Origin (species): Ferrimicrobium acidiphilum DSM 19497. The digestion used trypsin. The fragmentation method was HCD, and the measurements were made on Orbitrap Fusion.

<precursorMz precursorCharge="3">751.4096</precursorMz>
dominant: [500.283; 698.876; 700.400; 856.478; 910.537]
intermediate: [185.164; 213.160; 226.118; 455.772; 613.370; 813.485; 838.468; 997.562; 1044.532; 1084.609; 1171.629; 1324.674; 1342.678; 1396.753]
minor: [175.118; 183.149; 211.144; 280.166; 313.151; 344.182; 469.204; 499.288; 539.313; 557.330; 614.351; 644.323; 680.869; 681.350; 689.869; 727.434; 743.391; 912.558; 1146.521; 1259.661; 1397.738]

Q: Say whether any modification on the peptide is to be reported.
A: Nope.

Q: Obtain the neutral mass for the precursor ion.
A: 2251.207 Da; that is (m/z − 1.00728) times 3.

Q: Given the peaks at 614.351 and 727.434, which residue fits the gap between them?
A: The observed gap, 113.083, agrees with the residue mass of leucine or isoleucine (L/I), 113.084.

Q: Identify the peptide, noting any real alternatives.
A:
#1 VLSGSLGLEPQSSSPLSIPIDR: 0.99

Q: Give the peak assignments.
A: 175.12 = y1 | 183.15 = internal PL-CO | 185.16 = a2 | 211.14 = internal PL | 213.16 = b2 | 226.12 = internal PQ | 313.15 = internal PQS | 455.77 = y8++ | 499.29 = y9++ | 500.28 = y4 | 539.31 = b6-H2O | 557.33 = b6 | 613.37 = y5 | 614.35 = b7 | 689.87 = y13-H2O++ | 698.88 = y13++ | 700.40 = y6 | 727.43 = b8 | 813.49 = y7 | 838.47 = b9-H2O | 856.48 = b9 | 910.54 = y8 | 997.56 = y9 | 1084.61 = y10 | 1171.63 = y11 | 1324.67 = b14-H2O | 1342.68 = b14 | 1396.75 = y13

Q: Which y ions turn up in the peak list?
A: y1, y4, y5, y6, y7, y8, y9, y10, y11 and y13.